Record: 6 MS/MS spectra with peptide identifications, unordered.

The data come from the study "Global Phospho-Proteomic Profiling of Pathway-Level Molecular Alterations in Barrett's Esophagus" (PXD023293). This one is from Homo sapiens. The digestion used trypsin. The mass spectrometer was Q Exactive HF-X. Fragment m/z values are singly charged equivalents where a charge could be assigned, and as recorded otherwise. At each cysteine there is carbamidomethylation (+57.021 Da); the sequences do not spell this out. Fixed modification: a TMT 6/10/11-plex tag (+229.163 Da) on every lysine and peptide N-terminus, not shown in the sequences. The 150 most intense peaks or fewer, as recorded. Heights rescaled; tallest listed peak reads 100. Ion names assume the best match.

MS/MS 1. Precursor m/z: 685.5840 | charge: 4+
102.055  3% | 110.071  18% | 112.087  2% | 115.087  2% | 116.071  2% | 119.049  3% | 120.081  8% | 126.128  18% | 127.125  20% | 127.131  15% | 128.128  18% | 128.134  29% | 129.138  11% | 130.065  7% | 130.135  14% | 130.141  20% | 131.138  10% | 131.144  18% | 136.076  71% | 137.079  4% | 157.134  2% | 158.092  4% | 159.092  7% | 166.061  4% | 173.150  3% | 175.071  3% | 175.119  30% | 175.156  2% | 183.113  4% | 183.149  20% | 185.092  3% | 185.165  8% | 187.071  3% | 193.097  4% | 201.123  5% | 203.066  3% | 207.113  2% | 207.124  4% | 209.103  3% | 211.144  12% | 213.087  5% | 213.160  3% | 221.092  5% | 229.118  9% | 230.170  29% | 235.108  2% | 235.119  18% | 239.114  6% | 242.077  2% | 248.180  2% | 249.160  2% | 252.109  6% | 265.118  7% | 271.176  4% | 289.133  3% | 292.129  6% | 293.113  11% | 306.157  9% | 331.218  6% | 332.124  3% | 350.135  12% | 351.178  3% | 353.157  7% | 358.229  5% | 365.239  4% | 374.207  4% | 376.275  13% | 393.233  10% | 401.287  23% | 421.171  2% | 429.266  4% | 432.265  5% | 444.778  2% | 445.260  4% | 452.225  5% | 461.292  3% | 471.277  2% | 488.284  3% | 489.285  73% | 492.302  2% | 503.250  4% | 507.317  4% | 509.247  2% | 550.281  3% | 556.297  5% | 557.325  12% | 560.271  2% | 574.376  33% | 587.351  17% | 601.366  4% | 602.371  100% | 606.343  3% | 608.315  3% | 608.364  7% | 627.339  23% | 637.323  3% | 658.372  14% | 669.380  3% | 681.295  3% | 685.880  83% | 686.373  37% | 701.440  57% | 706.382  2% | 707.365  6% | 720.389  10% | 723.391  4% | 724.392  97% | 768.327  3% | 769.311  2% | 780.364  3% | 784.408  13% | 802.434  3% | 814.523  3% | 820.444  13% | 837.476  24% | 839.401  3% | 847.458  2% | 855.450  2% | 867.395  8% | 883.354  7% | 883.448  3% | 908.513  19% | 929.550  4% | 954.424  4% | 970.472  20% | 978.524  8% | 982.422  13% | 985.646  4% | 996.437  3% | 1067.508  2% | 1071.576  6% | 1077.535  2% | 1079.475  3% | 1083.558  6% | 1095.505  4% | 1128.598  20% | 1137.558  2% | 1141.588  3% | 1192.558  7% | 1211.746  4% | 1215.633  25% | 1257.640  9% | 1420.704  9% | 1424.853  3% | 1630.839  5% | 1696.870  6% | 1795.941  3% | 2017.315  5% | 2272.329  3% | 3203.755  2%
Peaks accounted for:
376.275 y(1) +K
507.317 y(2) +M
608.364 y(3) +T
723.391 y(4) +D
820.444 y(5) +P
393.233 b(1) +Y
492.302 b(2) +V
606.343 b(3) +N
720.389 b(4) +N
883.448 b(5) +Y
802.434 y(5)-H2O
365.239 a(1)
102.055 immonium E
120.081 immonium F
136.076 immonium Y
159.092 immonium W
230.170 tag ion
126.128 tag reporter
127.125 tag reporter
127.131 tag reporter
128.128 tag reporter
128.134 tag reporter
129.138 tag reporter
130.135 tag reporter
130.141 tag reporter
131.138 tag reporter
131.144 tag reporter
137.079 immonium Y iso1
Call: YVNNYTNSFGGEWSAPDTMK - probable, 90%

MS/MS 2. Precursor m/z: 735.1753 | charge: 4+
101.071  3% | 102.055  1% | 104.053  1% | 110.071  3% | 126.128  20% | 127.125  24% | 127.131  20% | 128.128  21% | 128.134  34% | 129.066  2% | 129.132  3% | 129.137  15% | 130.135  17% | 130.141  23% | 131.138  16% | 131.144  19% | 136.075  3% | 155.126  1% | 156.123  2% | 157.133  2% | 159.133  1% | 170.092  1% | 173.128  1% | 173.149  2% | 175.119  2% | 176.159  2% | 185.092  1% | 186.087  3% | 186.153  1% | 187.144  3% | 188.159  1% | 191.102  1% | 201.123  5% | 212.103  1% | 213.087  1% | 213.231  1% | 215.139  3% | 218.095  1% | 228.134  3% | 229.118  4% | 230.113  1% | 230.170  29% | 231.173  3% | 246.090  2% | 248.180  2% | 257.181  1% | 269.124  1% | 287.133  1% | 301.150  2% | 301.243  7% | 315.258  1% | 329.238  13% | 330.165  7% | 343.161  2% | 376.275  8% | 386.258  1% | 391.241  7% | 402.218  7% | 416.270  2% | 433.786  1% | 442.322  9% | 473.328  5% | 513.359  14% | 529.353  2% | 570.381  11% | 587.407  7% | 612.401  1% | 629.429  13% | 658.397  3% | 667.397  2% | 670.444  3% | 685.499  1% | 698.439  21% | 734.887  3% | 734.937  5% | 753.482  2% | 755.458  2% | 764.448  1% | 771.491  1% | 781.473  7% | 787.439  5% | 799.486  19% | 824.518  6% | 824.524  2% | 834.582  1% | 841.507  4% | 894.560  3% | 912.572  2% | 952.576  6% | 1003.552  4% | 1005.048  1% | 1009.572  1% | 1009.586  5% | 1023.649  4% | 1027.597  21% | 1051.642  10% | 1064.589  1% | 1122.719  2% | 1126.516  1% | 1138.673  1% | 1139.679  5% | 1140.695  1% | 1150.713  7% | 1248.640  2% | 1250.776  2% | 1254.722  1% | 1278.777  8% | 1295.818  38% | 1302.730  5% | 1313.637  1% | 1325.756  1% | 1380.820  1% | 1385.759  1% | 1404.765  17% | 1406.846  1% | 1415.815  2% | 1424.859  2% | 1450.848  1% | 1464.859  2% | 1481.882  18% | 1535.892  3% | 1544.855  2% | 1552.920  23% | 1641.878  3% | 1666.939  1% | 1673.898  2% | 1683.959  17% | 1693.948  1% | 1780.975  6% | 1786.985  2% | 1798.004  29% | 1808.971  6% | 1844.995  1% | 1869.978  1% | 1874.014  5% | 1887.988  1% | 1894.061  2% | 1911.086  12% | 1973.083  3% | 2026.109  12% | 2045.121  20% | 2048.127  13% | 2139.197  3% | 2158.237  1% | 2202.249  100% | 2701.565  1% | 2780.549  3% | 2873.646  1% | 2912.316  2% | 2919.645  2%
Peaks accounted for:
376.275 y(1) +K
473.328 y(2) +P
629.429 y(3) +R
841.507 y(5) +PD
1295.818 y(7) +PK
1424.859 y(8) +E
1481.882 y(9) +G
1552.920 y(10) +A
1683.959 y(11) +M
1798.004 y(12) +N
1911.086 y(13) +I
2026.109 y(14) +D
2139.197 y(15) +L
329.238 b(1) +V
442.322 b(2) +L
513.359 b(3) +A
570.381 b(4) +G
698.439 b(5) +Q
799.486 b(6) +T
912.572 b(7) +L
1027.597 b(8) +D
1254.722 b(10) +IN
1385.759 b(11) +M
612.401 y(3)-NH3
1406.846 y(8)-H2O
1464.859 y(9)-NH3
1535.892 y(10)-NH3
1666.939 y(11)-NH3
1780.975 y(12)-NH3
1894.061 y(13)-NH3
1005.048 y(14)-NH3 2+
781.473 b(6)-H2O
894.560 b(7)-H2O
1009.586 b(8)-H2O
301.243 a(1)
670.444 a(5)
771.491 a(6)
129.066 internal AG
185.092 internal PD-CO
186.087 internal GQ
187.144 internal TL-CO
201.123 internal LD-CO
212.103 internal QT-H2O
213.087 internal PD
215.139 internal TL
218.095 internal NM-CO
228.134 internal IN
229.118 internal LD
230.113 internal QT
246.090 internal NM
269.124 internal GQT-H2O
287.133 internal GQT
330.165 internal TLD
343.161 internal DIN
667.397 internal PKPD
101.071 immonium Q
102.055 immonium E
104.053 immonium M
230.170 tag ion
126.128 tag reporter
127.125 tag reporter
127.131 tag reporter
128.128 tag reporter
128.134 tag reporter
129.132 tag reporter
129.137 tag reporter
130.135 tag reporter
130.141 tag reporter
131.138 tag reporter
131.144 tag reporter
231.173 tag ion iso1
Call: VLAGQTLDINMAGEPKPDRPK - confident, 99%

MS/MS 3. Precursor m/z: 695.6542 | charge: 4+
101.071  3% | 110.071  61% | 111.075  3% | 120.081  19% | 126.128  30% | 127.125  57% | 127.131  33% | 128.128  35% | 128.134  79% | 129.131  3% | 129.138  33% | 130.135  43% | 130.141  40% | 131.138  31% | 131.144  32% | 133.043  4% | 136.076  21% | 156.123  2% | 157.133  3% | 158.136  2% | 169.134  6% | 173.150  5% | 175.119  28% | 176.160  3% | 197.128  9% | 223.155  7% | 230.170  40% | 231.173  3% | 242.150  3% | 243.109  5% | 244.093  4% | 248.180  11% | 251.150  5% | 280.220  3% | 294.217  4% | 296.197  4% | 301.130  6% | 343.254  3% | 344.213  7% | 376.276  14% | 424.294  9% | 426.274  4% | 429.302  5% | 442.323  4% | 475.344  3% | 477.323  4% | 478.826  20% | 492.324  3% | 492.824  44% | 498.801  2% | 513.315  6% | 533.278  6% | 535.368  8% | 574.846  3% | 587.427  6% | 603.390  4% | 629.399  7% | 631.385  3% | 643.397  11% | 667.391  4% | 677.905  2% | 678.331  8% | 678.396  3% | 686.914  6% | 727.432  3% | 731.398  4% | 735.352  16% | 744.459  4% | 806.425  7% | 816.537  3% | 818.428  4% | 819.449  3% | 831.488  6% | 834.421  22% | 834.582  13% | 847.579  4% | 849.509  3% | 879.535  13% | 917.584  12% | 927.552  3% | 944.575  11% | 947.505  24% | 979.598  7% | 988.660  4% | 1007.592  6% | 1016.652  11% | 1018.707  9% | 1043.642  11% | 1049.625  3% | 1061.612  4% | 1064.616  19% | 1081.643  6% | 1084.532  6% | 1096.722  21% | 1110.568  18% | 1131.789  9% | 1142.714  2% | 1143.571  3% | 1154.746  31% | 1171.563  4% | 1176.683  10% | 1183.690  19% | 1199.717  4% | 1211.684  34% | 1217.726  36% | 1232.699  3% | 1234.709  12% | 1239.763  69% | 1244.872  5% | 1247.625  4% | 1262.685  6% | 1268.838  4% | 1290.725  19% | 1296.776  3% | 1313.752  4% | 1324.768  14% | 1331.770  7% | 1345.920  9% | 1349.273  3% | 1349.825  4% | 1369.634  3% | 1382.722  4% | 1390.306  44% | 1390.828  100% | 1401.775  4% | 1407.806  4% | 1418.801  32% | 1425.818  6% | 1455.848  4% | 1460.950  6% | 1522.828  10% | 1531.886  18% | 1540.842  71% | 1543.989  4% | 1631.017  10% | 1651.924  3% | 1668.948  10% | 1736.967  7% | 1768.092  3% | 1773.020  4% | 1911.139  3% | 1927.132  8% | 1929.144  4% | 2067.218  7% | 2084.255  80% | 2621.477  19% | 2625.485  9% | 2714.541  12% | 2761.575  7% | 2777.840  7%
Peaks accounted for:
175.119 y(1) +R
744.459 y(4) +PKD
831.488 y(5) +S
944.575 y(6) +L
1043.642 y(7) +V
1142.714 y(8) +V
1239.763 y(9) +P
677.905 y(10) 2+ +D
1455.848 y(11) +T
1773.020 y(14) +GFI
587.427 b(1) +K
294.217 b(1) 2+
879.535 b(3) +YE
1007.592 b(4) +Q
1064.616 b(5) +G
1211.684 b(6) +F
1324.768 b(7) +I
1425.818 b(8) +T
1540.842 b(9) +D
819.449 b(10) 2+ +P
1736.967 b(11) +V
629.399 y(3)-H2O
727.432 y(4)-NH3
927.552 y(6)-NH3
513.315 y(7)-H2O 2+
1407.806 b(8)-H2O
1522.828 b(9)-H2O
979.598 a(4)
1183.690 a(6)
1296.776 a(7)
1390.306 p 2+
296.197 internal PVV
101.071 immonium Q
120.081 immonium F
136.076 immonium Y
230.170 tag ion
126.128 tag reporter
127.125 tag reporter
127.131 tag reporter
128.128 tag reporter
128.134 tag reporter
129.131 tag reporter
129.138 tag reporter
130.135 tag reporter
130.141 tag reporter
131.138 tag reporter
131.144 tag reporter
231.173 tag ion iso1
Call: KYEQGFITDPVVLSPKDR - confident, 99%

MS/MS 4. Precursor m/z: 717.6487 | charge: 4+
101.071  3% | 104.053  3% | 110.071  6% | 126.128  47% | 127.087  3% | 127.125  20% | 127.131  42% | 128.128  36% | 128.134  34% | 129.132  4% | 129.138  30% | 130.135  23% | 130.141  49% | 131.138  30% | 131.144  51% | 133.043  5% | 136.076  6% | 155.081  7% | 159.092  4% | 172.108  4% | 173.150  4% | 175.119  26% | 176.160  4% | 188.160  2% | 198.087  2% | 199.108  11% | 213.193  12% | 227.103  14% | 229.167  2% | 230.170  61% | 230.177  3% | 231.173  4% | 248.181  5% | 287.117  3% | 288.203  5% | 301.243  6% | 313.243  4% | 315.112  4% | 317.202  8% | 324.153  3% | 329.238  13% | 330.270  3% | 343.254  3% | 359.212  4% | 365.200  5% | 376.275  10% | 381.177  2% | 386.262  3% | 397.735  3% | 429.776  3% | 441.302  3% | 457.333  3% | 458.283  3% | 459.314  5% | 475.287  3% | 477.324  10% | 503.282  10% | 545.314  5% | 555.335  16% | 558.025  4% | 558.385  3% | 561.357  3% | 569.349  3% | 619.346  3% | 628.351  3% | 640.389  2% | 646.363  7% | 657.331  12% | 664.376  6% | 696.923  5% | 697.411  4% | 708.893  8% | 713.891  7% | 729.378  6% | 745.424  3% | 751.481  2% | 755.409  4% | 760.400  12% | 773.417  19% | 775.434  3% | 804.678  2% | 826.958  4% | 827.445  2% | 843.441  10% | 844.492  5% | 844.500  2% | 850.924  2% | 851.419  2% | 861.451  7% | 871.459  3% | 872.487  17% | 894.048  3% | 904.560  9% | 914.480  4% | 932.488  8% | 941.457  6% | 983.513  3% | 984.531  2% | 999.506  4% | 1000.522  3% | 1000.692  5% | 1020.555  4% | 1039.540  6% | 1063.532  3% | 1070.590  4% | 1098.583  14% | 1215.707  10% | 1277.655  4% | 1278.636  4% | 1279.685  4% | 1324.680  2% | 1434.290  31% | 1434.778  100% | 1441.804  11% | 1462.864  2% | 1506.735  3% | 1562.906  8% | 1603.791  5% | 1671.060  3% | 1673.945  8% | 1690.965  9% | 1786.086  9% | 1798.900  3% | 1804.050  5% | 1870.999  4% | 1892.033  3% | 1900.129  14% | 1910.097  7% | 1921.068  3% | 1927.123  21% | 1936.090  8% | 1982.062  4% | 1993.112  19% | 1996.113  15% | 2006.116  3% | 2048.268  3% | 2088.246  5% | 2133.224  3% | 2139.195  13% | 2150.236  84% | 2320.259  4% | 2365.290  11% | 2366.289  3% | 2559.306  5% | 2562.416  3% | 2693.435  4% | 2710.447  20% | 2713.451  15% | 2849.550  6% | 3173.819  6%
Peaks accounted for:
175.119 y(1) +R
904.560 y(6)
1215.707 y(9) +PVD
1441.804 y(11) +PE
1927.123 y(13) +QK
2139.195 y(15) +PD
2365.290 y(17) +PE
317.202 b(1) +S
503.282 b(2) +W
729.378 b(4) +PE
941.457 b(6) +PD
713.891 b(8) 2+ +QK
2562.416 b(17)
2693.435 b(18) +M
1910.097 y(13)-NH3
475.287 a(2)
1434.290 p 2+
101.071 immonium Q
104.053 immonium M
159.092 immonium W
230.170 tag ion
126.128 tag reporter
127.125 tag reporter
127.131 tag reporter
128.128 tag reporter
128.134 tag reporter
129.132 tag reporter
129.138 tag reporter
130.135 tag reporter
130.141 tag reporter
131.138 tag reporter
131.144 tag reporter
231.173 tag ion iso1
2366.289 y(17) iso1
Call: SWPEPDQKPEPVDKVAAMR - probable, 90%
Probably mixed in: EVSTNTAMIQTSKTEITELRR (4+, m/z 717.40): b(2) 458.283, b(3) 545.314, b(4) 646.363, b(5) 760.400, b(6) 861.451, b(7) 932.488, b(8) 1063.532, y(11) 1562.906, y(12) 1690.965, y(13) 1804.050, y(15) 2006.116

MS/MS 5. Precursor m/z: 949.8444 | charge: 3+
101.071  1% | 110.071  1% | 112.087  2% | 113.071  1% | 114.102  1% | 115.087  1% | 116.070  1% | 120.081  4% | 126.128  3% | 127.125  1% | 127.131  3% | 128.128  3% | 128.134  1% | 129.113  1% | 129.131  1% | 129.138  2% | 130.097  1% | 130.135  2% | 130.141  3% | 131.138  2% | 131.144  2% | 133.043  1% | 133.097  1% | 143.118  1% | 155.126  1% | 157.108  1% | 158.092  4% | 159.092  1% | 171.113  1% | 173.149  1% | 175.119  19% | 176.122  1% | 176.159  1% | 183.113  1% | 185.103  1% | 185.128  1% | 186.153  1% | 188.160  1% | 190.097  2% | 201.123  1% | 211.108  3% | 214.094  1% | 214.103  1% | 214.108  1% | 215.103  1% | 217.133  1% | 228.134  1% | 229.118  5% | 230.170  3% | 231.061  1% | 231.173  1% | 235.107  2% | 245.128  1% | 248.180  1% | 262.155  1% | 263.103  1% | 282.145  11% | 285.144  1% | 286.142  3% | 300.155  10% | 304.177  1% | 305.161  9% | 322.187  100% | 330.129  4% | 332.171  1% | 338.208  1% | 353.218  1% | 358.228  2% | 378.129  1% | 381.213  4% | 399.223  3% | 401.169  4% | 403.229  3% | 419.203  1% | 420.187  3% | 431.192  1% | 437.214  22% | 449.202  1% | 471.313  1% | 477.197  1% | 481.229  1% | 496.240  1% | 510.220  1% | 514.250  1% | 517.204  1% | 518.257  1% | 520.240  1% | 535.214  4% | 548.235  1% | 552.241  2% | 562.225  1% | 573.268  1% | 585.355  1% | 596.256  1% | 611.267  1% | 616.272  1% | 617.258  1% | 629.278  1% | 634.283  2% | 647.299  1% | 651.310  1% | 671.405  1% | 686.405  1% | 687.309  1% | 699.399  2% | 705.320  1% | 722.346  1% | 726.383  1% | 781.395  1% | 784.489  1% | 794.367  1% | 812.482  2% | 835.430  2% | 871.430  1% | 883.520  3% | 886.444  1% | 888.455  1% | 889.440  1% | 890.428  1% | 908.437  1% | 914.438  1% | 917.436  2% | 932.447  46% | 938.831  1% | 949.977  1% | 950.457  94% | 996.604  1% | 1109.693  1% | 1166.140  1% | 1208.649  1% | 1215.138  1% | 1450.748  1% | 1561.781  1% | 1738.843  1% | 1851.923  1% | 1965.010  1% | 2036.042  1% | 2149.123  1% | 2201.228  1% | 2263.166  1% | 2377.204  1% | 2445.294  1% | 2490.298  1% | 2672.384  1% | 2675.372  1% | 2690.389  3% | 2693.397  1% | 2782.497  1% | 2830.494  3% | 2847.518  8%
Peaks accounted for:
175.119 y(1) +R
403.229 y(3) +VE
518.257 y(4) +D
647.299 y(5) +E
794.367 y(6) +F
1208.649 y(8) +GK
1450.748 y(10) +NQ
1738.843 y(12) +CQ
1851.923 y(13) +L
1965.010 y(14) +L
2036.042 y(15) +A
2149.123 y(16) +L
2263.166 y(17) +N
2377.204 y(18) +N
2490.298 y(19) +L
358.228 b(1) +Q
471.313 b(2) +L
585.355 b(3) +N
699.399 b(4) +N
812.482 b(5) +L
883.520 b(6) +A
996.604 b(7) +L
1109.693 b(8) +L
2201.228 b(15)
2445.294 b(17) +ED
157.108 y(1)-H2O
158.092 y(1)-NH3
1561.781 y(11)-NH3
781.395 y(11)-NH3 2+
671.405 a(4)
784.489 a(5)
2847.518 p
101.071 immonium Q
112.087 immonium R-NH3
120.081 immonium F
129.113 immonium R
133.043 immonium C(cam)
230.170 tag ion
126.128 tag reporter
127.125 tag reporter
127.131 tag reporter
128.128 tag reporter
128.134 tag reporter
129.131 tag reporter
129.138 tag reporter
130.135 tag reporter
130.141 tag reporter
131.138 tag reporter
131.144 tag reporter
176.122 y(1) iso1
231.173 tag ion iso1
Call: QLNNLALLCQNQGKFEDVER - probable, 90%

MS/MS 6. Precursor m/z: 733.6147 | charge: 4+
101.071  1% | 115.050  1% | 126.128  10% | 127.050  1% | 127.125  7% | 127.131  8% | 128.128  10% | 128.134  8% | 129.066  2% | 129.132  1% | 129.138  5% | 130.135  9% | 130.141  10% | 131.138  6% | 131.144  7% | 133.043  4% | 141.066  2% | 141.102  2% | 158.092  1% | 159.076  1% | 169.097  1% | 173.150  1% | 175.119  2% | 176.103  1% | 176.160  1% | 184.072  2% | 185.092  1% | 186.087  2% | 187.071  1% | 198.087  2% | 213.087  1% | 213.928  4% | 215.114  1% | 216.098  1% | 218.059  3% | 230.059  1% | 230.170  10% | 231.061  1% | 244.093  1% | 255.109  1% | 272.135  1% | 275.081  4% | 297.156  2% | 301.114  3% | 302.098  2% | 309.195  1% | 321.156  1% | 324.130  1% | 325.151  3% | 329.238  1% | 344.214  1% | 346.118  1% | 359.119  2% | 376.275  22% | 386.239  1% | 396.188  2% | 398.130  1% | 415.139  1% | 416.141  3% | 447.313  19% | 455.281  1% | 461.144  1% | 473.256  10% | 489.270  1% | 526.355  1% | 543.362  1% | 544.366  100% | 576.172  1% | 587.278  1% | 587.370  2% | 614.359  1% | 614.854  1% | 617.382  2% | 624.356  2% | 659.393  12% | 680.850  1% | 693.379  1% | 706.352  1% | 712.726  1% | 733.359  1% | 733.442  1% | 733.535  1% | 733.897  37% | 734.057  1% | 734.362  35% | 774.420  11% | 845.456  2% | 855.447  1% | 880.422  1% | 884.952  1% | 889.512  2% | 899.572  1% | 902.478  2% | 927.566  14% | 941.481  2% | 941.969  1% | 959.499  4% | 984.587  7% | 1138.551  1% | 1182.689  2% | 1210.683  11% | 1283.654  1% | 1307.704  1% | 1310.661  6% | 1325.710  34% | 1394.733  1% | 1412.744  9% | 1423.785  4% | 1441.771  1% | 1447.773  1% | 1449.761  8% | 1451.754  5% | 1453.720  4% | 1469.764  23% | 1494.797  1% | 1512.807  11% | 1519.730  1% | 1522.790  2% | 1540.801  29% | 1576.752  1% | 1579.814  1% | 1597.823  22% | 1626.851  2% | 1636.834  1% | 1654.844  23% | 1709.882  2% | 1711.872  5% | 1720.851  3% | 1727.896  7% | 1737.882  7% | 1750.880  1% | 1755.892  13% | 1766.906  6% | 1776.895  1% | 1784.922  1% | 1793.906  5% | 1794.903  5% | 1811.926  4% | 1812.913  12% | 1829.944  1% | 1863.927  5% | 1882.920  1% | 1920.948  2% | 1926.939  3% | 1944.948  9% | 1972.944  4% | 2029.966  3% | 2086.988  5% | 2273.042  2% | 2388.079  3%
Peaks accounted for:
376.275 y(1) +K
447.313 y(2) +A
544.366 y(3) +P
659.393 y(4) +D
774.420 y(5) +D
845.456 y(6) +A
902.478 y(7) +G
959.499 y(8) +G
344.214 b(2) +GG
473.256 b(3) +E
927.566 b(5) +PK
984.587 b(6) +G
1210.683 b(8) +PE
1325.710 b(9) +D
1412.744 b(10) +S
1469.764 b(11) +G
1540.801 b(12) +A
1597.823 b(13) +G
1654.844 b(14) +G
1755.892 b(15) +T
1812.913 b(16) +G
1972.944 b(17) +C
2029.966 b(18) +G
2086.988 b(19) +G
2273.042 b(21) +AD
2388.079 b(22) +D
526.355 y(3)-H2O
941.481 y(8)-H2O
455.281 b(5)-H2O 2+
1307.704 b(9)-H2O
1394.733 b(10)-H2O
1451.754 b(11)-H2O
1522.790 b(12)-H2O
1579.814 b(13)-H2O
1636.834 b(14)-H2O
1737.882 b(15)-H2O
899.572 a(5)
1182.689 a(8)
1441.771 a(11)
1512.807 a(12)
1626.851 a(14)
1727.896 a(15)
1784.922 a(16)
1944.948 a(17)
101.071 internal GA-CO
115.050 internal GG
129.066 internal GA
141.066 internal GT-H2O
141.102 internal PA-CO
159.076 internal GT
169.097 internal PA
185.092 internal DP-CO
186.087 internal GAG
187.071 internal GE
198.087 internal SGA-H2O
213.087 internal DP
216.098 internal SGA
218.059 internal GC
231.061 internal DD
244.093 internal GAD
275.081 internal GCG
301.114 internal GGAD
302.098 internal ADD
346.118 internal CGGA
359.119 internal GADD
133.043 immonium C(cam)
230.170 tag ion
126.128 tag reporter
127.125 tag reporter
127.131 tag reporter
128.128 tag reporter
128.134 tag reporter
129.132 tag reporter
129.138 tag reporter
130.135 tag reporter
130.141 tag reporter
131.138 tag reporter
131.144 tag reporter
Call: GGEPKGPEDSGAGGTGCGGADDPAK - confident, 99%